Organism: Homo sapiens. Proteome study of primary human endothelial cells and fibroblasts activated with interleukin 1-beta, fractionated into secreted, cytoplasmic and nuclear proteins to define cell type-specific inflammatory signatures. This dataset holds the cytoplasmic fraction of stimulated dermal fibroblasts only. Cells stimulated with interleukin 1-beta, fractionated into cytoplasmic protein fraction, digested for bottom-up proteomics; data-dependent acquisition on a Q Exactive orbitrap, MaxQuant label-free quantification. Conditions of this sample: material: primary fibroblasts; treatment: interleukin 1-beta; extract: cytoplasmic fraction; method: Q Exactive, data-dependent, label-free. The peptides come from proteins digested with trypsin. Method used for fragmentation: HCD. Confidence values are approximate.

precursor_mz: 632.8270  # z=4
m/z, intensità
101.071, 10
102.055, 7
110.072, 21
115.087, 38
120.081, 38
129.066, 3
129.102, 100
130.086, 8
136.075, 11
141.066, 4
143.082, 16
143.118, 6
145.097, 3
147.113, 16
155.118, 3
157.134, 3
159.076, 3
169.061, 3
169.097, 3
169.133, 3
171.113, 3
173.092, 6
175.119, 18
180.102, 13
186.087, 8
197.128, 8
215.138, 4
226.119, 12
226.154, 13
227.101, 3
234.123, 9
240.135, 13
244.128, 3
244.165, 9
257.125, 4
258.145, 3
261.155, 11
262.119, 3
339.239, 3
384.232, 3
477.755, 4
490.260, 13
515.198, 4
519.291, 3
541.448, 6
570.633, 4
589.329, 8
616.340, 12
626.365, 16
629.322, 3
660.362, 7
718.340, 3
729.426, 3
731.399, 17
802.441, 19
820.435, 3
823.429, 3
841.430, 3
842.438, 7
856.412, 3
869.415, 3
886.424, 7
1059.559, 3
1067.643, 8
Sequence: AANFENHSGKLGATAEKAAAVGTANK
Certainty: high
Mods: none
Mass error: +0.4 ppm
Explained intensity: 59%
Backbone bonds with an ion: 11 of 25
Protein: Vinculin (VCL, P18206)
Protein positions: 630-655
Organism: Homo sapiens
Measured neutral mass: 2527.279 Da
Residues the ladder does not order: F4-A13, T14-A15, E16-K17, G22-A24
What each peak is: y1 +K (147.11); y2 +N (261.16); y5 +GTA (490.26); y6 +V (589.33); y7 +A (660.36); y8 +A (731.40); y9 +A (802.44); y11 +EK (1059.56); y13^2 +TA (616.34); b2 +AA (143.08); b3 +N (257.13); y1-H2O (129.10); y1-NH3 (130.09); y2-NH3 (244.13); a2 (115.09); VGT-H2O internal (240.14); VGT internal (258.15); imm. E (102.06); imm. H (110.07); imm. F (120.08)